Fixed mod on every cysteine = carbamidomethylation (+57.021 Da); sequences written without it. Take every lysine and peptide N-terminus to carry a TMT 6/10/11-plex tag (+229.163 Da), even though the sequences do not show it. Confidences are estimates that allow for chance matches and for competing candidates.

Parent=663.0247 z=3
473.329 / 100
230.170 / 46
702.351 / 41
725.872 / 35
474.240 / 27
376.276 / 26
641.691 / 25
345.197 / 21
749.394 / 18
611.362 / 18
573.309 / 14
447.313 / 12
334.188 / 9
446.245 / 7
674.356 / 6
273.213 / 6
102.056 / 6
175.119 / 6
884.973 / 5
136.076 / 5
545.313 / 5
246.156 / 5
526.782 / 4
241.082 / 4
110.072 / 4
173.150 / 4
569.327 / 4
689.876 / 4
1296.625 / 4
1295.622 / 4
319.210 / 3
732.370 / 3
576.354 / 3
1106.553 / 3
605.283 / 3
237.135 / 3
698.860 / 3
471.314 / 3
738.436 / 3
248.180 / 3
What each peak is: {"376.276": "y1 +K", "473.329": "y2 +P", "345.197": "b1 +D", "474.240": "b2 +E", "573.309": "b3 +V", "702.351": "b4 +E", "526.782": "b7^2+ +PPR", "446.245": "a2", "545.313": "a3", "674.356": "a4", "641.691": "precursor-CH4SO^3+", "102.056": "immonium E", "230.170": "cleaved tag"}
Interpretation: DEVEPPRISM[Oxidation]DPK (very strong)
Modified residues: oxidation on M10
Precursor mass error: +1.3 ppm
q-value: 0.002
Stretches of unproven order: P5-R7, I8-D11

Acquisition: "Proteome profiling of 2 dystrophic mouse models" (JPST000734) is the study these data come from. Source organism: Mus musculus. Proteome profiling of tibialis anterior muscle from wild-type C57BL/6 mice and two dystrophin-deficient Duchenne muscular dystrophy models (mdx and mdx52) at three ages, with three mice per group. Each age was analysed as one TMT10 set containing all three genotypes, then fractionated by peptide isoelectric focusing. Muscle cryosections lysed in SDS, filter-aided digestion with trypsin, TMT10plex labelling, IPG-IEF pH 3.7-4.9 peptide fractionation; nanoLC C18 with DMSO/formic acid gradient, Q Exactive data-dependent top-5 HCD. Experimental condition: strain: C57BL/6 background; material: tibialis anterior muscle; health: mixed: healthy and Duchenne muscular dystrophy models; time: 16 weeks of age; multiplexed genotypes: wild type, mdx, mdx52 (3 mice each); fraction: IEF fraction 32. Proteins were digested with trypsin. Run on Q Exactive, fragmented with HCD.